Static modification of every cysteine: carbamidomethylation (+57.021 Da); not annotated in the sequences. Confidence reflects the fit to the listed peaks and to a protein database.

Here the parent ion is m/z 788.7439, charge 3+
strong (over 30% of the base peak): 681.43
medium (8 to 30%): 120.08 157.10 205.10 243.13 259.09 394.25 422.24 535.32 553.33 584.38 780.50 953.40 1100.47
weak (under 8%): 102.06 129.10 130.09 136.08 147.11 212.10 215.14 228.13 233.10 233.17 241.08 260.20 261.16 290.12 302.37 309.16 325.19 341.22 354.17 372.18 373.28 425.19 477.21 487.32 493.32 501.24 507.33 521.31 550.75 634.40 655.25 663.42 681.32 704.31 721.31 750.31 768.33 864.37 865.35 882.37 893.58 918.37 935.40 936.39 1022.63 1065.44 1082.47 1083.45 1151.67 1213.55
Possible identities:
1. TMGYSDLNAFIEELVPPNILK (very high)
Molecular formula: C108H170N24O33S
Calculated mass: 2363.2083 Da
Precursor mass error: +0.7 ppm
Intensity explained: 83%
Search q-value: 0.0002
Protein match: Glycine dehydrogenase (decarboxylating), mitochondrial (GCV2, P49095)
Residues: 85-105
Organism: Saccharomyces cerevisiae
Neutral mass: 2363.210 Da
Residues whose order the peaks leave open: T1-M2, Y4-D6
Annotated peaks: 681.43: y6; 120.08: imm(F); 780.50: y7; 422.24: int PPNI; 535.32: int PPNIL; 584.38: y5; 259.09: int EE; 1100.47: b10; 953.40: b9; 205.10: a2; 243.13: int IE; 372.18: int IEE; 309.16: int PPN; 341.22: y6²⁺; 102.06: imm(E); 241.08: int EE-H2O; 233.10: b2; 1083.45: b10-NH3; 936.39: b9-NH3; 935.40: b9-H2O; 325.19: int PNI; 893.58: y8; 1082.47: b10-H2O; 1022.63: y9; 1151.67: y10; 882.37: b8; 215.14: int IE-CO; 233.17: int FI-CO; 261.16: int FI; 487.32: y4; 212.10: int PN; 290.12: b3; 228.13: int LN; 147.11: y1; 655.25: b6; 768.33: b7; 865.35: b8-NH3; 864.37: b8-H2O; 260.20: y2; 136.08: imm(Y); 750.31: b7-H2O; 1213.55: b11; 373.28: y3; 130.09: y1-NH3; 354.17: int IEE-H2O; 129.10: y1-H2O

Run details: Sampled organism(s): Saccharomyces cerevisiae. The sample: material: isolated mitochondria; extract: digitonin-solubilised protein complexes, blue native gel slice; fraction: gel slice 113. Enzymatic digestion was performed using trypsin. What were the spectra measured on? Orbitrap Exploris 480.